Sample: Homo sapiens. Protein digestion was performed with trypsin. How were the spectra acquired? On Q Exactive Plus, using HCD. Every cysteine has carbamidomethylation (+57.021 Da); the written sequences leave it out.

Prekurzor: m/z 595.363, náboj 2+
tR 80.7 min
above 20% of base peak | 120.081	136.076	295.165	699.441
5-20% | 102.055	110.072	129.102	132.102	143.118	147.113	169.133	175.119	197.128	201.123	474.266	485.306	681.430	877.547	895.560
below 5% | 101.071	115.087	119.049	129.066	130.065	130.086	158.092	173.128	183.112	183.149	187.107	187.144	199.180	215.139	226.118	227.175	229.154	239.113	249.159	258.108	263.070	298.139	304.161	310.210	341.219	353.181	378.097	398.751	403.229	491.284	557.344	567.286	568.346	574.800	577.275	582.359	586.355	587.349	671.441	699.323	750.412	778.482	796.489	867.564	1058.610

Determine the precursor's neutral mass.
That works out to 1188.711 Da: (m/z − 1.00728) × 2.

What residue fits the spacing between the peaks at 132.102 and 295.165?
The separation is 163.063, consistent with tyrosine (Y) at residue mass 163.063.

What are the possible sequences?
KASVVTLPVYL, confident

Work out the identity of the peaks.
m/z 136.076: Y immonium
m/z 699.441: b7
m/z 295.165: y2
m/z 895.560: b9
m/z 197.128: int PV
m/z 169.133: int PV-CO
m/z 681.430: b7-H2O
m/z 132.102: y1
m/z 201.123: int VT
m/z 877.547: b9-H2O
m/z 485.306: b5
m/z 187.144: int TL-CO
m/z 173.128: int VT-CO
m/z 796.489: b8
m/z 187.107: int SV
m/z 215.139: int TL
m/z 867.564: a9
m/z 586.355: b6
m/z 491.284: y4
m/z 341.219: b7-H2O²⁺
m/z 568.346: b6-H2O
m/z 671.441: a7
m/z 398.751: b8²⁺
m/z 778.482: b8-H2O
m/z 183.112: b2-NH3
m/z 1058.610: b10
m/z 310.210: int LPV

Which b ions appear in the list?
b5, b6, b7, b8, b9 and b10.